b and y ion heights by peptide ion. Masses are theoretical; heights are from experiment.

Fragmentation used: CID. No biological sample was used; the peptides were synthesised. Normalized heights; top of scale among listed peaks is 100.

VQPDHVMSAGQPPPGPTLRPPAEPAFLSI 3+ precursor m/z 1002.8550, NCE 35
#1 mz=325.187 int=1 b3
#2 mz=332.218 int=1 y3
#3 mz=404.195 int=1 b7++
#4 mz=440.214 int=1 b4
#5 mz=447.711 int=1 b8++
#6 mz=479.286 int=1 y4
#7 mz=483.229 int=1 b9++
#8 mz=550.324 int=1 y5
#9 mz=575.769 int=1 b11++
#10 mz=577.273 int=1 b5
#11 mz=599.335 int=1 y11++
#12 mz=624.296 int=2 b12++
#13 mz=647.376 int=5 y6
#14 mz=672.822 int=1 b13++
#15 mz=676.341 int=2 b6
#16 mz=706.401 int=1 y13++
#17 mz=721.348 int=1 b14++
#18 mz=749.859 int=3 b15++
#19 mz=776.419 int=2 y7
#20 mz=783.438 int=1 y15++
#21 mz=798.385 int=2 b16++
#22 mz=807.382 int=2 b7
#23 mz=831.964 int=2 y16++
#24 mz=847.456 int=2 y8
#25 mz=880.491 int=5 y17++
#26 mz=894.414 int=4 b8
#27 mz=905.451 int=3 b18++
#28 mz=929.017 int=100 y18++
#29 mz=944.509 int=3 y9
#30 mz=965.451 int=4 b9
#31 mz=993.046 int=1 y19++
#32 mz=1022.472 int=1 b10
#33 mz=1032.028 int=1 b20++
#34 mz=1041.562 int=6 y10
#35 mz=1057.076 int=1 y21++
#36 mz=1080.555 int=1 b21++
#37 mz=1116.073 int=2 b22++
#38 mz=1150.531 int=53 b11
#39 mz=1166.112 int=1 y23++
#40 mz=1197.663 int=3 y11
#41 mz=1215.646 int=1 y24++
#42 mz=1247.584 int=2 b12
#43 mz=1264.639 int=8 b25++
#44 mz=1284.176 int=1 y25++
#45 mz=1310.747 int=1 y12
#46 mz=1338.174 int=7 b26++
#47 mz=1341.689 int=1 y26++
#48 mz=1411.794 int=1 y13
#49 mz=1438.232 int=1 b28++
#50 mz=1441.689 int=1 b14
#51 mz=1454.245 int=1 y28++
#52 mz=1498.711 int=1 b15
#53 mz=1508.847 int=2 y14
#54 mz=1565.869 int=1 y15
#55 mz=1662.921 int=1 y16
#56 mz=1696.811 int=1 b17
#57 mz=1759.974 int=1 y17
#58 mz=1965.996 int=1 b19

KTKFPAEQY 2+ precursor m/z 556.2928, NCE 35
#1 mz=182.081 int=9 y1
#2 mz=230.150 int=11 b2
#3 mz=253.160 int=1 b4++
#4 mz=301.687 int=1 b5++
#5 mz=310.140 int=19 y2
#6 mz=337.205 int=1 b6++
#7 mz=358.245 int=16 b3
#8 mz=401.727 int=11 b7++
#9 mz=439.182 int=8 y3
#10 mz=441.721 int=3 y7++
#11 mz=465.756 int=76 b8++
#12 mz=492.245 int=2 y8++
#13 mz=505.313 int=44 b4
#14 mz=510.219 int=3 y4
#15 mz=602.366 int=4 b5
#16 mz=607.272 int=100 y5
#17 mz=673.403 int=16 b6
#18 mz=754.341 int=41 y6
#19 mz=802.446 int=71 b7
#20 mz=882.436 int=21 y7
#21 mz=930.504 int=17 b8
#22 mz=983.483 int=70 y8

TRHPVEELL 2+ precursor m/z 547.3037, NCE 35
#1 mz=245.186 int=4 y2
#2 mz=258.156 int=4 b2
#3 mz=296.172 int=1 b5++
#4 mz=360.693 int=4 b6++
#5 mz=374.229 int=1 y3
#6 mz=395.215 int=9 b3
#7 mz=418.729 int=1 y7++
#8 mz=425.214 int=59 b7++
#9 mz=481.756 int=100 b8++
#10 mz=492.268 int=1 b4
#11 mz=496.780 int=1 y8++
#12 mz=503.271 int=3 y4
#13 mz=591.336 int=11 b5
#14 mz=602.340 int=1 y5
#15 mz=699.392 int=8 y6
#16 mz=720.379 int=7 b6
#17 mz=836.451 int=4 y7
#18 mz=849.421 int=15 b7
#19 mz=962.505 int=3 b8
#20 mz=992.552 int=1 y8

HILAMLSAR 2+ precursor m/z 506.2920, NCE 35
#1 mz=175.119 int=1 y1
#2 mz=246.156 int=1 y2
#3 mz=251.150 int=31 b2
#4 mz=283.660 int=1 b5++
#5 mz=289.160 int=1 y5++
#6 mz=333.188 int=2 y3
#7 mz=340.202 int=1 b6++
#8 mz=364.234 int=4 b3
#9 mz=381.221 int=1 y7++
#10 mz=419.236 int=1 b8++
#11 mz=435.271 int=3 b4
#12 mz=437.763 int=1 y8++
#13 mz=446.272 int=3 y4
#14 mz=566.312 int=2 b5
#15 mz=577.313 int=6 y5
#16 mz=648.350 int=20 y6
#17 mz=679.396 int=2 b6
#18 mz=761.434 int=100 y7
#19 mz=766.428 int=1 b7
#20 mz=837.465 int=1 b8
#21 mz=874.518 int=13 y8

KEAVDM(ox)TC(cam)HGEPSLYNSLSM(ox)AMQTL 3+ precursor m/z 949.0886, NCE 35
#1 mz=272.142 int=1 b5++
#2 mz=329.182 int=1 b3
#3 mz=361.208 int=5 y3
#4 mz=396.184 int=2 b7++
#5 mz=428.250 int=3 b4
#6 mz=476.199 int=2 b8++
#7 mz=492.249 int=4 y4
#8 mz=543.277 int=5 b5
#9 mz=563.286 int=5 y5
#10 mz=573.239 int=3 b10++
#11 mz=637.761 int=33 b11++
#12 mz=686.287 int=7 b12++
#13 mz=690.313 int=9 b6
#14 mz=710.321 int=6 y6
#15 mz=729.803 int=5 b13++
#16 mz=786.345 int=21 b14++
#17 mz=791.360 int=10 b7
#18 mz=797.353 int=20 y7
#19 mz=867.877 int=43 b15++
#20 mz=910.437 int=19 y8
#21 mz=924.898 int=29 b16++
#22 mz=951.391 int=1 b8
#23 mz=968.414 int=14 b17++
#24 mz=997.469 int=8 y9
#25 mz=1024.956 int=66 b18++
#26 mz=1027.953 int=8 y18++
#27 mz=1068.472 int=20 b19++
#28 mz=1078.476 int=5 y19++
#29 mz=1088.450 int=4 b9
#30 mz=1111.512 int=13 y10
#31 mz=1141.990 int=18 b20++
#32 mz=1145.471 int=7 b10
#33 mz=1151.994 int=25 y20++
#34 mz=1177.509 int=47 b21++
#35 mz=1243.029 int=100 b22++
#36 mz=1259.042 int=6 y22++
#37 mz=1274.514 int=17 b11
#38 mz=1274.576 int=17 y11
#39 mz=1294.560 int=8 y23++
#40 mz=1307.058 int=95 b23++
#41 mz=1357.582 int=19 b24++
#42 mz=1359.082 int=5 y24++
#43 mz=1371.567 int=1 b12
#44 mz=1387.660 int=3 y12
#45 mz=1458.599 int=1 b13
#46 mz=1474.692 int=1 y13
#47 mz=1571.683 int=7 b14
#48 mz=1571.744 int=7 y14
#49 mz=1700.787 int=1 y15
#50 mz=1935.821 int=1 b17

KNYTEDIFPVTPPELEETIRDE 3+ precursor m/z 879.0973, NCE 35
#1 mz=254.132 int=1 b4++
#2 mz=263.087 int=1 y2
#3 mz=317.164 int=1 y5++
#4 mz=376.167 int=1 b6++
#5 mz=406.208 int=1 b3
#6 mz=419.188 int=3 y3
#7 mz=446.206 int=1 y7++
#8 mz=506.243 int=2 b8++
#9 mz=507.256 int=2 b4
#10 mz=532.273 int=2 y4
#11 mz=554.769 int=4 b9++
#12 mz=567.270 int=1 y9++
#13 mz=604.303 int=4 b10++
#14 mz=615.796 int=3 y10++
#15 mz=633.320 int=3 y5
#16 mz=636.299 int=2 b5
#17 mz=654.827 int=18 b11++
#18 mz=664.322 int=100 y11++
#19 mz=703.354 int=3 b12++
#20 mz=714.846 int=15 y12++
#21 mz=751.326 int=6 b6
#22 mz=751.880 int=6 b13++
#23 mz=762.363 int=7 y6
#24 mz=764.380 int=4 y13++
#25 mz=812.907 int=59 y14++
#26 mz=816.401 int=5 b14++
#27 mz=864.410 int=18 b7
#28 mz=872.943 int=1 b15++
#29 mz=886.441 int=1 y15++
#30 mz=891.405 int=4 y7
#31 mz=937.465 int=3 b16++
#32 mz=1000.497 int=3 y17++
#33 mz=1004.490 int=4 y8
#34 mz=1011.478 int=32 b8
#35 mz=1052.510 int=3 b18++
#36 mz=1108.531 int=1 b9
#37 mz=1115.542 int=5 y19++
#38 mz=1133.532 int=2 y9
#39 mz=1187.102 int=19 b20++
#40 mz=1197.073 int=6 y20++
#41 mz=1207.599 int=10 b10
#42 mz=1230.585 int=6 y10
#43 mz=1244.616 int=10 b21++
#44 mz=1254.095 int=8 y21++
#45 mz=1308.647 int=28 b11
#46 mz=1327.638 int=27 y11
#47 mz=1405.700 int=1 b12
#48 mz=1428.685 int=6 y12
#49 mz=1527.754 int=1 y13
#50 mz=1624.807 int=1 y14
#51 mz=1744.879 int=1 b15
#52 mz=1771.875 int=1 y15
#53 mz=1873.922 int=1 b16

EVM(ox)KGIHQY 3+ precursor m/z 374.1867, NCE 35
#1 mz=182.081 int=20 y1
#2 mz=224.103 int=1 y3++
#3 mz=229.118 int=1 b2
#4 mz=280.645 int=3 y4++
#5 mz=281.139 int=3 b5++
#6 mz=309.156 int=5 y5++
#7 mz=310.140 int=8 y2
#8 mz=337.681 int=1 b6++
#9 mz=376.154 int=1 b3
#10 mz=406.210 int=3 b7++
#11 mz=447.199 int=100 y3
#12 mz=470.239 int=13 b8++
#13 mz=496.255 int=2 y8++
#14 mz=504.249 int=1 b4
#15 mz=560.283 int=31 y4
#16 mz=561.270 int=10 b5
#17 mz=617.304 int=11 y5
#18 mz=674.354 int=1 b6
#19 mz=745.399 int=1 y6
#20 mz=811.413 int=1 b7